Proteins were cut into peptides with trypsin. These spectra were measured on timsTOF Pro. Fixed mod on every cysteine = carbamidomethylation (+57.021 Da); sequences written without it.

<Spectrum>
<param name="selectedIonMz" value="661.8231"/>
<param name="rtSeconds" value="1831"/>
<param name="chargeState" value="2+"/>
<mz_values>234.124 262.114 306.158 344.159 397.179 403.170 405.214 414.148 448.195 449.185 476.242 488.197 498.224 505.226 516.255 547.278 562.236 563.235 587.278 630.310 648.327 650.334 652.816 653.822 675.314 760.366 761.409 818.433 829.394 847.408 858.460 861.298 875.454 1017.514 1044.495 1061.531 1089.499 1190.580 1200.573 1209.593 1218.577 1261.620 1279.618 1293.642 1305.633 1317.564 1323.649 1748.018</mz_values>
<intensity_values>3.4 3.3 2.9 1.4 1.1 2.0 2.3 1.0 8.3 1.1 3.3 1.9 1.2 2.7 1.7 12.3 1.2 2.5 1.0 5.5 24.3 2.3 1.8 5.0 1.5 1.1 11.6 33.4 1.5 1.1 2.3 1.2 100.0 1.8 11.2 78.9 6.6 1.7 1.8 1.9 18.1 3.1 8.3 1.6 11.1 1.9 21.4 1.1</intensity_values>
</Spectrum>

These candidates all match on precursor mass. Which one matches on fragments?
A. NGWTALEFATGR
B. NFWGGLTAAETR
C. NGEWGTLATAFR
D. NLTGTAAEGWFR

Choice B, NFWGGLTAAETR. Ion types: b and y; matched: 0 for A, 13 for B, 1 for C and 0 for D.

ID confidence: 0.99
Peak annotations: 234.124 is a2, 262.114 is b2, 405.214 is y3, 448.195 is b3, 476.242 is y4, 488.197 is b4-NH3, 547.278 is y5, 562.236 is b5, 630.310 is y6-H2O, 648.327 is y6, 652.816 is parent-H2O++, 675.314 is b6, 761.409 is y7, 818.433 is y8, 829.394 is b8-H2O, 847.408 is b8, 875.454 is y9, 1044.495 is y10-NH3, 1061.531 is y10, 1190.580 is y11-H2O